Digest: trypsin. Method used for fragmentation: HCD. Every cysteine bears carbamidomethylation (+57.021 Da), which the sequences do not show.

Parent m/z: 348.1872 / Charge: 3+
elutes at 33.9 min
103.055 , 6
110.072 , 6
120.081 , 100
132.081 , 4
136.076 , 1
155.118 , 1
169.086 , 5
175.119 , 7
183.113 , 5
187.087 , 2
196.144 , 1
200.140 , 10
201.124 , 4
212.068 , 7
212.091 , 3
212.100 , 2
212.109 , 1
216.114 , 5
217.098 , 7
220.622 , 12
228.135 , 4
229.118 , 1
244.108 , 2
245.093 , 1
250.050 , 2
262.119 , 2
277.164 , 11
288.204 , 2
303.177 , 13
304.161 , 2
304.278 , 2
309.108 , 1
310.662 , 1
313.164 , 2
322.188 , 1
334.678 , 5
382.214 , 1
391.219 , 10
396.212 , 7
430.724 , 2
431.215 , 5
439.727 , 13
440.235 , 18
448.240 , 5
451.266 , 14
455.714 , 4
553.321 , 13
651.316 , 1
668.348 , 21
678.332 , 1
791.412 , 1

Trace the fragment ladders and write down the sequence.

From precursor m/z 348.1872 and charge 3+, the neutral mass comes to 1041.540 Da.

From a start of water plus a proton (19.018), the y ions read from the C-terminal end:
y1 175.119: +156.101 = R
y2 303.177: +128.058 = Q
y3 440.235: +137.058 = H
y4 553.321: +113.086 = L/I
y5 668.348: +115.027 = D
From the end of the y ladder to the whole peptide (MH+): 374.20 = an unresolved gap

Combined: <374.20>DLHQR. These steps give only the mass of each gap. L is written for L/I.

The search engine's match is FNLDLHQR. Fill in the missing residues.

Gap 374.20 -> FNL (374.195)
The peptide's calculated mass is 1041.536 Da.

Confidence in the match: very strong
Ion assignments: 110.07 (imm. H), 120.08 (imm. F), 175.12 (y1), 200.14 (int. NL-CO), 201.12 (int. LD-CO), 212.11 (y3-NH3²⁺), 220.62 (y3²⁺), 228.14 (int. NL), 229.12 (int. LD), 244.11 (b2-H2O), 245.09 (b2-NH3), 262.12 (b2), 277.16 (y4²⁺), 303.18 (y2), 334.68 (y5²⁺), 382.21 (y6-H2O²⁺), 391.22 (y6²⁺), 439.73 (y7-NH3²⁺), 440.24 (y3), 448.24 (y7²⁺), 553.32 (y4), 651.32 (y5-NH3), 668.35 (y5)